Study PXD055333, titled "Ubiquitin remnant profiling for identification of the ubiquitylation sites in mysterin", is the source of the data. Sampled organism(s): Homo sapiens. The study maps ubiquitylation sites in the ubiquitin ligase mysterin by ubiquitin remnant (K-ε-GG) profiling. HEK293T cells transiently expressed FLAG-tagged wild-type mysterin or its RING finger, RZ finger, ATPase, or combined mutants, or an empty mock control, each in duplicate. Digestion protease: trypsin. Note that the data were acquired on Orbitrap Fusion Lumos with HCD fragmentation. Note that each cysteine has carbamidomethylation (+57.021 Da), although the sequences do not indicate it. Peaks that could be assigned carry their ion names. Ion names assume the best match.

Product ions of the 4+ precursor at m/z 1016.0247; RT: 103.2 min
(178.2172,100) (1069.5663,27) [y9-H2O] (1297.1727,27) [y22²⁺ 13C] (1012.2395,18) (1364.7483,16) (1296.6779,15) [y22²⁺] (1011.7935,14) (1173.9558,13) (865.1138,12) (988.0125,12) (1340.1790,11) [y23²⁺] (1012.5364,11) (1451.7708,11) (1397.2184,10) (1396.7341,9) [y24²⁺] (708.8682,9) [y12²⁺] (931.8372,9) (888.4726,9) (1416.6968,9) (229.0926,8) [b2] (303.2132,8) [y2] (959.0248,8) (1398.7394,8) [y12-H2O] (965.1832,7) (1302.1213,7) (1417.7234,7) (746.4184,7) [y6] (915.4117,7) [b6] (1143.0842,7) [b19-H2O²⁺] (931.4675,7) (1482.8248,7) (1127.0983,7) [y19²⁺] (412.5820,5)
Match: NNWEK(+114.04)EIAAVISPELEHLDKTLPTMNNLISQDKR
Certainty: 0.90
Other contenders: none close
Elemental formula: C176H286N50O58S
Error: +0.2 ppm
Intensity explained: 34%
From protein: E3 ubiquitin-protein ligase RNF213 (RNF213, Q63HN8)
Residues: 4675-4708
Organism: Homo sapiens
Neutral mass: 4060.070 Da
Order taken from the database: W3-E6, I7-V10, P13-L15, E16-L22, P23-L28, I29-D32, K33-R34